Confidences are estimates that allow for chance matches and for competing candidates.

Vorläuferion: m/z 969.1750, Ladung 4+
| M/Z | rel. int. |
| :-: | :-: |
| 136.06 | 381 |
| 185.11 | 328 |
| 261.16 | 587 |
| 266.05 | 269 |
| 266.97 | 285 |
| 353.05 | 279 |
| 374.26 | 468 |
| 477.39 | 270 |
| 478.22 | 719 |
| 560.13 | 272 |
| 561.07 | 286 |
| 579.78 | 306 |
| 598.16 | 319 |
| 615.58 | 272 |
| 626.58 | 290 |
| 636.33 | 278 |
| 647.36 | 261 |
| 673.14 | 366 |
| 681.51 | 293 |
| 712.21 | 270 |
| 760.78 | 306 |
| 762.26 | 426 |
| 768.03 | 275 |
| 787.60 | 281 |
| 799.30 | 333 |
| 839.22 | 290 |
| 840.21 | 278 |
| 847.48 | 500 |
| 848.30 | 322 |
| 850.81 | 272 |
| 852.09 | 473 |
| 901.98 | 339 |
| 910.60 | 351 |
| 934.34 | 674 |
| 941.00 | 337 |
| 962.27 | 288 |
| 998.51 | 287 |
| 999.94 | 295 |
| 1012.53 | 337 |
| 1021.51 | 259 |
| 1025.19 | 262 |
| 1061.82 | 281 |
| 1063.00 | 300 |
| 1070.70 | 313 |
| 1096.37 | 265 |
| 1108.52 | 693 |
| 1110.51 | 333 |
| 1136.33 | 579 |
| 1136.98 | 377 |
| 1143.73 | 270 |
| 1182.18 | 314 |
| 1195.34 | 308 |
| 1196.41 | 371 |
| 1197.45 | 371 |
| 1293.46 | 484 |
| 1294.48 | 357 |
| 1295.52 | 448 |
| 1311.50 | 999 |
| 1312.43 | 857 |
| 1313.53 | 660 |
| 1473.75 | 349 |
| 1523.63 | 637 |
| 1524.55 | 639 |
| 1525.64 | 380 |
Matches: unknown
Precursor neutral mass: 3872.671 Da

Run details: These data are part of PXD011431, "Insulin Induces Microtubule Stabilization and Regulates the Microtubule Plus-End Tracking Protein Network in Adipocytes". The study's record names Rattus norvegicus and Mus musculus. Fragments were measured at unit resolution, so match them within 0.5 m/z.